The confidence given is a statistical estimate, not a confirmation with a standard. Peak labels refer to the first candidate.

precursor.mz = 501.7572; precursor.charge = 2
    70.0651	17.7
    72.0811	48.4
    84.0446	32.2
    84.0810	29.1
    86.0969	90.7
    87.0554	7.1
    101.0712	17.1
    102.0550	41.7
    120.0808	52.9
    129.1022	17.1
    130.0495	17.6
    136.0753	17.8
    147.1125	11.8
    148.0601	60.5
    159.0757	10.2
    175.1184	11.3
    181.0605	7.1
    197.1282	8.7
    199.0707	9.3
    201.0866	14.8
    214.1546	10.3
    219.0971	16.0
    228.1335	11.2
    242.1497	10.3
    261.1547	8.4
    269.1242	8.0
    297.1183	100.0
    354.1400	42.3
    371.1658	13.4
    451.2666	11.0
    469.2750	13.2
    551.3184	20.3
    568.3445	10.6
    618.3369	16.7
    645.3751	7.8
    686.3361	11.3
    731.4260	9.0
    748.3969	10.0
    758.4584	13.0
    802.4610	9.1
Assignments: 72.0811 [imm V], 84.0446 [imm E-H2O], 86.0969 [imm L/I], 87.0554 [imm N], 101.0712 [a1], 102.0550 [imm E], 130.0495 [y1-H2O], 148.0601 [y1], 201.0866 [y2-H2O], 214.1546 [a2], 219.0971 [y2], 242.1497 [b2], 451.2666 [b4-H2O], 469.2750 [b4], 551.3184 [b5-NH3], 568.3445 [b5]
Candidate: QIINVESAE [high, 99%]
Modifications: none | Monoisotopic mass: 1001.5029 Da | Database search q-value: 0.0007 | Species: Schistosoma mansoni | Observed mass: 1001.500 Da | Order taken from the database: Q1-I2, I3-N4, E6-S7

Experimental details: The sample was obtained from Schistosoma mansoni. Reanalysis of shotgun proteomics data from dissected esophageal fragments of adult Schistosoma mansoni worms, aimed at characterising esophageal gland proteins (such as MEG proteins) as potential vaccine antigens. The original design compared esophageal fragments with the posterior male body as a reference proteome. The sample: material: esophageal fragment of adult worm; time: adult, 45 days after mouse infection. Proteolytic enzyme: trypsin. The instrument used was Q Exactive HF.